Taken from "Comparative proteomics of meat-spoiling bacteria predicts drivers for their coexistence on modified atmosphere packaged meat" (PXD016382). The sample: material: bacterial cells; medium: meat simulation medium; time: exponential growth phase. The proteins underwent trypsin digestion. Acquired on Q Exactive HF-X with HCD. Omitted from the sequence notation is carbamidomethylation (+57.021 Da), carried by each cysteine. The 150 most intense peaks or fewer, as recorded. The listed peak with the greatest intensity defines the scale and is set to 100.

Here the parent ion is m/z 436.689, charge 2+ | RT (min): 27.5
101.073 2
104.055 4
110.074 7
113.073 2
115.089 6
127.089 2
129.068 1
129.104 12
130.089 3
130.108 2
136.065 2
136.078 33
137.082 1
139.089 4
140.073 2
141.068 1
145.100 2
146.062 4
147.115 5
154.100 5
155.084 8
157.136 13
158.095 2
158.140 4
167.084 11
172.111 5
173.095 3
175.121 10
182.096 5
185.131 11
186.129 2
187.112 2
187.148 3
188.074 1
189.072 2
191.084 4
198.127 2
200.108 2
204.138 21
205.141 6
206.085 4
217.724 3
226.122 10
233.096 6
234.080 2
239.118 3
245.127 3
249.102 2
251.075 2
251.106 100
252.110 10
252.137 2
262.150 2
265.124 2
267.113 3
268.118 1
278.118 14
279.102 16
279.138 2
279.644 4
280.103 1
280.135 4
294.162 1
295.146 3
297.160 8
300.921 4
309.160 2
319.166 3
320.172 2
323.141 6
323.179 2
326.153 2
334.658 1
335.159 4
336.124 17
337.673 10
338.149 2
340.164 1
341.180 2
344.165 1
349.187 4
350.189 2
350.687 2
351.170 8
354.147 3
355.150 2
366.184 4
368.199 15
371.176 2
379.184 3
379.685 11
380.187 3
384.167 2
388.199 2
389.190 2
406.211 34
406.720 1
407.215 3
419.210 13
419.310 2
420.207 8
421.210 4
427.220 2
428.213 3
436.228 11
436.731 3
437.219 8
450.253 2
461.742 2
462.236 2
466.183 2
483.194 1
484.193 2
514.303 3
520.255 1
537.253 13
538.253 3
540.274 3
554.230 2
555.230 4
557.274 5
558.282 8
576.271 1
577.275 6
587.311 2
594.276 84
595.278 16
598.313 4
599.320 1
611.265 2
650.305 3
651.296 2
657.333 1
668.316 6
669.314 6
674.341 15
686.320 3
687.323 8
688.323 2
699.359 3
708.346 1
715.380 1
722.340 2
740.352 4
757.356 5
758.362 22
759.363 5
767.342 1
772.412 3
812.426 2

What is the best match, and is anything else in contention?
#1 DYGMGSSR: 99%

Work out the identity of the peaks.
imm. M = 104.055 | imm. Y = 136.078 | imm. Y iso1 = 137.082 | y1-17 = 158.095 | y1 = 175.121 | int GM = 189.072 | y2-17 = 245.127 | a2 = 251.106 | a2 iso1 = 252.110 | b2 = 279.102 | b2 iso1 = 280.103 | b3 = 336.124 | y3 = 349.187 | y4-18 = 388.199 | y4 = 406.211 | y4 iso1 = 407.215 | y5 = 537.253 | y5 iso1 = 538.253 | y6 = 594.276 | y6 iso1 = 595.278

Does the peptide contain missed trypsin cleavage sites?
None present.

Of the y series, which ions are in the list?
y1, y3, y4, y5 and y6.

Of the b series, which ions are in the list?
b2 and b3.

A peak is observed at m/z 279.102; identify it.
At m/z 279.102: b2, corresponding to the first 2 residues (DY), charge 1+.